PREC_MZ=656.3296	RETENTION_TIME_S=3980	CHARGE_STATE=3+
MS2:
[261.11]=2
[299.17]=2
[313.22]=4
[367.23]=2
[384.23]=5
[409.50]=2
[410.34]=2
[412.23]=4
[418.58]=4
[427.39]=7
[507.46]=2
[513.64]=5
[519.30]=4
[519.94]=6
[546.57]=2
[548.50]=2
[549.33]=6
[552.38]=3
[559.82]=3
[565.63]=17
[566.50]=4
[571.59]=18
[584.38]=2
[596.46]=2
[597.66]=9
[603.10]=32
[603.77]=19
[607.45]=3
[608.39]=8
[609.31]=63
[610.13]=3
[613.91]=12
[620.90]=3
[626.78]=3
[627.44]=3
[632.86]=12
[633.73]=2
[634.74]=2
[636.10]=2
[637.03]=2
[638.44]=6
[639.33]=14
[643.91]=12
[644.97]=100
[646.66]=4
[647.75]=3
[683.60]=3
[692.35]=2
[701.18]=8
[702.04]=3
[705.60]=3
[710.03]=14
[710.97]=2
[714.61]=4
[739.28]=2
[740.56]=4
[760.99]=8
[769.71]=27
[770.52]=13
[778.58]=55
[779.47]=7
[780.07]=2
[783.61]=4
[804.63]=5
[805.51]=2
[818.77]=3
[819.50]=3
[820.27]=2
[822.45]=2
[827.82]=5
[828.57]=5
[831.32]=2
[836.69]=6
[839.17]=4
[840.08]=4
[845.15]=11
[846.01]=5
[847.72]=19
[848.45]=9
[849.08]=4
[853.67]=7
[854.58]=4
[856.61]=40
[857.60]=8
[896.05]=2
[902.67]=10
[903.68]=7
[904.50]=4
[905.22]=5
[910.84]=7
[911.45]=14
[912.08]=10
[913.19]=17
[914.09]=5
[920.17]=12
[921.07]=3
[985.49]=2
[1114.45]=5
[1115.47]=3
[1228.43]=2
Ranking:
1. AALGVHDSAYENHNKVNK: 99%
Molecular formula: C84H131N27O28
Monoisotopic mass: 1965.9657 Da
Backbone bonds with an ion: 9 of 17
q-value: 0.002
Neutral mass: 1965.967 Da
Residues the ladder does not order: D7-A9, N12-K18
Peak annotations: 313.22: b4+; 412.23: b5+; 549.33: b6+; 571.59: y15+++; 584.38: y5-H2O+; 609.31: y10++ or y16+++; 632.86: y17+++; 701.18: y12-H2O++ or y12-NH3++; 710.03: y12++; 769.71: y13-H2O++ or y13-NH3++; 778.58: y13++; 822.45: b9+; 845.15: b16-H2O++; 856.61: y15++; 913.19: y16++; 985.49: b10+; 1114.45: b11+; 1115.47: b11+ isotope

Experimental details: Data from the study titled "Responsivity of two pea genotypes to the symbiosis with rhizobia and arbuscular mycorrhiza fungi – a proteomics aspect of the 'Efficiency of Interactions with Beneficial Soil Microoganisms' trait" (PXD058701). Species: Lathyrus oleraceus. Sample details: strain: k-8274 (cv. Vendevil, highly responsive); material: root; treatment: Rhizobium leguminosarum bv. viciae RCAM 1026 + arbuscular mycorrhizal fungi; time: 4 weeks growth; medium: non-sterile soil. The proteins were cleaved with trypsin. Fragment spectra were generated by CID and measured on LTQ Orbitrap. Expect fragment mass errors of up to 0.5 m/z.